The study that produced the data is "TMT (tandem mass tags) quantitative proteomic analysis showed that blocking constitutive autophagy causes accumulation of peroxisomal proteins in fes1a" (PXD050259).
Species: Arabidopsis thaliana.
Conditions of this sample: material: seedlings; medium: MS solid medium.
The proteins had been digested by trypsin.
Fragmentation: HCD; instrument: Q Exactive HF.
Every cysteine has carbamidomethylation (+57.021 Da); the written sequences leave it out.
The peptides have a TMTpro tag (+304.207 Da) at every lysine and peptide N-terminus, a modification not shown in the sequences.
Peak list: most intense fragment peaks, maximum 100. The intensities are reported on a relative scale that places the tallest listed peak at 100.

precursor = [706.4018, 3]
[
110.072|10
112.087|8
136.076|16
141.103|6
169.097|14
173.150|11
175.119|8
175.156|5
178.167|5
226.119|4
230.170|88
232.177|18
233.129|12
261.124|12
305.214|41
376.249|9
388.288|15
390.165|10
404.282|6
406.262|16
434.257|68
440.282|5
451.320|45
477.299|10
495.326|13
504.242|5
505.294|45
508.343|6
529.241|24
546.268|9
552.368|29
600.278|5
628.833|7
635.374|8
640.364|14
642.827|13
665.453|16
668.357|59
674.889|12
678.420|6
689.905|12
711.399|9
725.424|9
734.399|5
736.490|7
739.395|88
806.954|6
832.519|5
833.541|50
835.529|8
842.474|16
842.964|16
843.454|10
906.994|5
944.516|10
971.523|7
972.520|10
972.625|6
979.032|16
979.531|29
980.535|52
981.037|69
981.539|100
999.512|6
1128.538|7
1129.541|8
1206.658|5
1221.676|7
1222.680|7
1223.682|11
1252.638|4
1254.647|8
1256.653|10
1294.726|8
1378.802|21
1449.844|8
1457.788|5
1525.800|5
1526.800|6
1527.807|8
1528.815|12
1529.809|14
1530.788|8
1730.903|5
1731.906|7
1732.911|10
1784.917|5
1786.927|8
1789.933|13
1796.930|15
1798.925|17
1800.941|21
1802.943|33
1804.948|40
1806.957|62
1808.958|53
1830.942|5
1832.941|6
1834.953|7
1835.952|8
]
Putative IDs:
#1 EAYAPYERPALTK, 99%
Molecular formula: C85[13C]14H155N19[15N]4O27; Mass error: +1.0 ppm; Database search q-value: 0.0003; Measured neutral mass: 2116.184 Da
Explained peaks: 112.087 imm R-NH3; 136.076 imm Y; 305.214 whole tag; 390.165 int. PYE; 406.262 a1; 434.257 b1; 451.320 y1; 477.299 a2; 495.326 y6++; 505.294 b2; 546.268 int. PYER; 552.368 y2; 640.364 a3; 642.827 b8++; 665.453 y3; 668.357 b3; 689.905 y9++; 711.399 a4; 725.424 y10++; 736.490 y4; 739.395 b4; 806.954 y11++; 833.541 y5; 842.474 y12++; 971.523 a6; 972.625 y6-NH3; 999.512 b6; 1378.802 y9; 1449.844 y10